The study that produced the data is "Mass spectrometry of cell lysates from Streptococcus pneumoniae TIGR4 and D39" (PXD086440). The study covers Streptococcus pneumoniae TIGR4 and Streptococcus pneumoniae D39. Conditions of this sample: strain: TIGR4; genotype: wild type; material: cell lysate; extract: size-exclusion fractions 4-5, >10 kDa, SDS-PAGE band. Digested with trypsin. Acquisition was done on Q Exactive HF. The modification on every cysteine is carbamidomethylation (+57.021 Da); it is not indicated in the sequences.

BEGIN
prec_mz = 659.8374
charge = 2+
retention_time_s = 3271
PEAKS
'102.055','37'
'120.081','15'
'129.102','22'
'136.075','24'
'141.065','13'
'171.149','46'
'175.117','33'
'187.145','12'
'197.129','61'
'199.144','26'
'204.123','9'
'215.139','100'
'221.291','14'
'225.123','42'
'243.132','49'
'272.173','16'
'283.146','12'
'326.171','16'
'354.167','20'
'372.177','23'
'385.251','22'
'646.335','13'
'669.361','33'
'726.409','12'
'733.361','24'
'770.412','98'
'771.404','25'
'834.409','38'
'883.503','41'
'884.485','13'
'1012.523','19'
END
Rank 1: ELEITSNM[Oxidation]PIR - high, 99%
Modifications: oxidation on M8
Chemical formula: C55H95N15O20S
Precursor mass error: +0.3 ppm
Backbone bonds with an ion: 7 of 10
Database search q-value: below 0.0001
Measured neutral mass: 1317.660 Da
Residues whose order the peaks leave open: E1-L2, N7-M8, P9-I10
Fragment ions: a2 (215.14) | y7-CH4SO (770.41) | b2 (243.13) | b2-H2O (225.12) | y7 (834.41) | a1 (102.06) | y1 (175.12) | y6-CH4SO (669.36) | y6 (733.36) | b3 (372.18) | y3 (385.25) | b3-H2O (354.17) | y5 (646.34)